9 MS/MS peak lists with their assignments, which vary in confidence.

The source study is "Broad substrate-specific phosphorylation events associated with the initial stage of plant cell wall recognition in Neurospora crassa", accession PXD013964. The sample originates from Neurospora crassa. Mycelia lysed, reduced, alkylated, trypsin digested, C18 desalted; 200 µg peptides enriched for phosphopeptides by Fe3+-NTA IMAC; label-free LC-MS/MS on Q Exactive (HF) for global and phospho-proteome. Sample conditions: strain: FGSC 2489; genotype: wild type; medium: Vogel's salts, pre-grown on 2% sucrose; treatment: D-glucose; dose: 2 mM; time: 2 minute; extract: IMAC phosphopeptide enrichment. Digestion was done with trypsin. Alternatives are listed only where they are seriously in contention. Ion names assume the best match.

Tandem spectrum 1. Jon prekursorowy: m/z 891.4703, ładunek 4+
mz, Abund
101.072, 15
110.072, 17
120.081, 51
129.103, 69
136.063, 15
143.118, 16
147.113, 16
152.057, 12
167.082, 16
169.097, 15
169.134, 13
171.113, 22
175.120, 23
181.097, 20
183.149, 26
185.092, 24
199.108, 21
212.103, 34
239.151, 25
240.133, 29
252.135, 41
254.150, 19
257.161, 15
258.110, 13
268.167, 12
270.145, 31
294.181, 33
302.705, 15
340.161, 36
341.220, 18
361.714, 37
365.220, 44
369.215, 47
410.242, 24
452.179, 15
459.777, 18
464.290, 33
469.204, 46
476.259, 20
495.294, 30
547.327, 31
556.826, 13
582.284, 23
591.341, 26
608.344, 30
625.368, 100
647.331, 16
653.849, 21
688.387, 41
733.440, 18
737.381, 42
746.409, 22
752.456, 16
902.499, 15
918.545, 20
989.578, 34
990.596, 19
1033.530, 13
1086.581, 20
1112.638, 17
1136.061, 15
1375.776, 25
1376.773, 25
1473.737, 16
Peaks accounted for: no ion series assigned
Putative peptide: unknown

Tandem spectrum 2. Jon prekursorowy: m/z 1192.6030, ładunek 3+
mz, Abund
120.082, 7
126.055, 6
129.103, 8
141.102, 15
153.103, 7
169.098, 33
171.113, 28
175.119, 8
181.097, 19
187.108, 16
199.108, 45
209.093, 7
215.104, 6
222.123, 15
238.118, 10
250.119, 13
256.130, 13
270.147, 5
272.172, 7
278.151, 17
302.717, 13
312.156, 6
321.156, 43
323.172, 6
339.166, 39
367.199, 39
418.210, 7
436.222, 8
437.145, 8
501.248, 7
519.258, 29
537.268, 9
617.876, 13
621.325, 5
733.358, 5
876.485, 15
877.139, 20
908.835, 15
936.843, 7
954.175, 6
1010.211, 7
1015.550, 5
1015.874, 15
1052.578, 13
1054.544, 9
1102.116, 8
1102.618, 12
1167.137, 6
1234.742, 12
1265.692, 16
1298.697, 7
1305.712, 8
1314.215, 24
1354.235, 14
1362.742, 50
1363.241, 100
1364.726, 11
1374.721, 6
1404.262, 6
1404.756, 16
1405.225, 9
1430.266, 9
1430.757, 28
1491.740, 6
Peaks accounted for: no ion series assigned
Putative peptide: no confident match

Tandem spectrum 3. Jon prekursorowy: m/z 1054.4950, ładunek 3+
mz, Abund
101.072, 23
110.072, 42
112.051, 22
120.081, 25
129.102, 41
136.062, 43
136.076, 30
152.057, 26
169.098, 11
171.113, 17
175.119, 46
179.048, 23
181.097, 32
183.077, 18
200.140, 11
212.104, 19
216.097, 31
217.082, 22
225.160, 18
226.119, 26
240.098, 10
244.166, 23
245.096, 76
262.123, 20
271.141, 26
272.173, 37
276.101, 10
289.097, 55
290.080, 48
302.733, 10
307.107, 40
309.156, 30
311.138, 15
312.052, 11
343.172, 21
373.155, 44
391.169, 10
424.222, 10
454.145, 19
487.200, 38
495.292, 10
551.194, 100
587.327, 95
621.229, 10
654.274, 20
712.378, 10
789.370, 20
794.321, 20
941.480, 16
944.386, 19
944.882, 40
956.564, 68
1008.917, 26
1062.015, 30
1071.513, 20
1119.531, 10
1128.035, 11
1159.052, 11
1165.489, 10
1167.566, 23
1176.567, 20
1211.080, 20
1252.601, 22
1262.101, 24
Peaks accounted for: no ion series assigned
Putative peptide: unknown

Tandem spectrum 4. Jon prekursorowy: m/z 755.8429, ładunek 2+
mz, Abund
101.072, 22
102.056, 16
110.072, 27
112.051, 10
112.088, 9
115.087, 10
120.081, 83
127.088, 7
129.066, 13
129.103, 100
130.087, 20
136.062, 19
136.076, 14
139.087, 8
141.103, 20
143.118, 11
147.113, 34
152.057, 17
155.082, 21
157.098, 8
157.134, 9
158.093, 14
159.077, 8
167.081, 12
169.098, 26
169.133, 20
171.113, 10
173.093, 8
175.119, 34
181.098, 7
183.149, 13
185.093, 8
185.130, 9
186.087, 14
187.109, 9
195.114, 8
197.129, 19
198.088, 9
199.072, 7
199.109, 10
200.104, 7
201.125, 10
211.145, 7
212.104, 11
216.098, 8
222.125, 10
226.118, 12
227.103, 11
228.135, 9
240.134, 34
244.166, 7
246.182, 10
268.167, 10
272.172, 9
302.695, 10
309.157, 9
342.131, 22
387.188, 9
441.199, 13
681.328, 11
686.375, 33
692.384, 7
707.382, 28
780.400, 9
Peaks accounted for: no ion series assigned
Putative peptide: not identified

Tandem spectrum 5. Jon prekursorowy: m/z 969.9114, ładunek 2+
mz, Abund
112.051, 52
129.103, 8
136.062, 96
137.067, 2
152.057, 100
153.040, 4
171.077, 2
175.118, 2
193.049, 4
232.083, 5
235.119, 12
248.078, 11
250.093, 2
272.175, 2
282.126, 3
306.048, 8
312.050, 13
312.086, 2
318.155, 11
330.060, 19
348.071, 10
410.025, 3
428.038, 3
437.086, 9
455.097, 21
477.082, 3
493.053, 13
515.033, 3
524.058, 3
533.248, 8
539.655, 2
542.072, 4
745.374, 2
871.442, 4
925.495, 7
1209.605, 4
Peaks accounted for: no ion series assigned
Putative peptide: not identified

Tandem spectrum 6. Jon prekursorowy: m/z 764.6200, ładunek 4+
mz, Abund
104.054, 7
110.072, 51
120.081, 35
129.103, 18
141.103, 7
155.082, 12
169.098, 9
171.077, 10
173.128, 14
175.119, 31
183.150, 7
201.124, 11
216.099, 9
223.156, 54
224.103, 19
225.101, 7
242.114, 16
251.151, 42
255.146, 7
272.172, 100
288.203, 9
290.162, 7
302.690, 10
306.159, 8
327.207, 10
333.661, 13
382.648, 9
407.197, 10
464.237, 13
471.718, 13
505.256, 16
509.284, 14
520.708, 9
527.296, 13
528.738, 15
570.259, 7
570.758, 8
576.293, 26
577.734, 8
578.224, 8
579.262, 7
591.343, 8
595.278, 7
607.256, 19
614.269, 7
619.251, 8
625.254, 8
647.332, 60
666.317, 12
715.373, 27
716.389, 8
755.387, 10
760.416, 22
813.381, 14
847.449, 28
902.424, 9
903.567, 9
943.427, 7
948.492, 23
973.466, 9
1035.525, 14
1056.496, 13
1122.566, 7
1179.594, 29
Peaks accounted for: no ion series assigned
Putative peptide: unknown

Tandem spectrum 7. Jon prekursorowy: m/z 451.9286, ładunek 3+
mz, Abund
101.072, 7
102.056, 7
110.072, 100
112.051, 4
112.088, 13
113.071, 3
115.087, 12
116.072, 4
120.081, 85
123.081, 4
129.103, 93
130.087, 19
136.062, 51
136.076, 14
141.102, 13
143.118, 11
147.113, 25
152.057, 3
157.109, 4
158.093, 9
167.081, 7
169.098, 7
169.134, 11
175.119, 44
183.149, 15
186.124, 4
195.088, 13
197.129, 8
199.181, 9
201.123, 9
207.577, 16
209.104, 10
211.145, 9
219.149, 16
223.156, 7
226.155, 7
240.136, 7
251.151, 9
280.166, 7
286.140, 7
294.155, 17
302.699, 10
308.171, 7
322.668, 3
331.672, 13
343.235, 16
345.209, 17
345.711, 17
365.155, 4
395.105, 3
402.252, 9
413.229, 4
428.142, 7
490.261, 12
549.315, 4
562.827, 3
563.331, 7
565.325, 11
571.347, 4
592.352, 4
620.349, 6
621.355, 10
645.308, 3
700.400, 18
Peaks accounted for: no ion series assigned
Putative peptide: unassigned

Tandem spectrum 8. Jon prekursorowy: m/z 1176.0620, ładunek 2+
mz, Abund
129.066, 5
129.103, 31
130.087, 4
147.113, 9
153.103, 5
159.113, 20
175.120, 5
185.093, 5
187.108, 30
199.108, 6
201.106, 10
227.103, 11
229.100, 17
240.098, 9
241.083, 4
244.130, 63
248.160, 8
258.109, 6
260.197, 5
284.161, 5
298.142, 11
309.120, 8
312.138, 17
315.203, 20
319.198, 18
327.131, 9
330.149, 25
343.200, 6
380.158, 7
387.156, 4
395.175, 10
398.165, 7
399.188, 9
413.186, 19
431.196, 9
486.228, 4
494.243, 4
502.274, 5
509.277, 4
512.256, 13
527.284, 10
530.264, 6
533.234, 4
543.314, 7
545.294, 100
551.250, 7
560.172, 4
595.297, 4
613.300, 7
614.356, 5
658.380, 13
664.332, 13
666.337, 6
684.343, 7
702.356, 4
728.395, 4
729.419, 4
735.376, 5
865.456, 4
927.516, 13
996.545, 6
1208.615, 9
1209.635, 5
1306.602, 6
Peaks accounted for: no ion series assigned
Putative peptide: unassigned

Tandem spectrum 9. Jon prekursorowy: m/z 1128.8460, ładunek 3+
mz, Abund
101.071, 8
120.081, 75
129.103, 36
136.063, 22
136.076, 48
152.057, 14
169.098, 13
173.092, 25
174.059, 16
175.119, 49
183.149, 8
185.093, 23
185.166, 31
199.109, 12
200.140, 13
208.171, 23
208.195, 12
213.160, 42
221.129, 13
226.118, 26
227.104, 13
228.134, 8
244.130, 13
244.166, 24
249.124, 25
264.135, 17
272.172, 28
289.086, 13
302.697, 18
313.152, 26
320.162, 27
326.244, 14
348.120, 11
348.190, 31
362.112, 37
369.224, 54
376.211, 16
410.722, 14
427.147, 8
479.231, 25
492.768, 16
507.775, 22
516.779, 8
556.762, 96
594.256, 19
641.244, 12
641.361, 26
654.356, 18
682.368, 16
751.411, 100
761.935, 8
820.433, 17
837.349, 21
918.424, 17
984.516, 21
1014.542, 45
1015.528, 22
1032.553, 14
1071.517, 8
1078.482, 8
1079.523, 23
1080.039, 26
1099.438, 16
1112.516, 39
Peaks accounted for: y7 = 751.41, y10²⁺ = 556.76, Imm-F = 120.08, y3 = 369.22, y1 = 175.12, y10-H3PO4 = 1014.54, y10 = 1112.52, int PPS(ph) = 362.11, y2 = 272.17, b3 = 320.16, b2 = 249.12, int PS = 185.09, y10-H3PO4²⁺ = 507.78, y6 = 654.36, y8-H3PO4 = 820.43, y7²⁺ = 376.21, y8-H3PO4²⁺ = 410.72, a2 = 221.13, int TP = 199.11, y21-NH3²⁺ = 1078.48
Putative peptide: TFALSDGFVGTDPSPSSC(cam)SSSALPPS(ph)PPSTPPR as its M+1 isotope 90%
Modified residues: carbamidomethylation on C18 and phosphorylation on S26 | Residues whose order the peaks leave open: T1-F2, L4-L23, P24-S26, P28-T30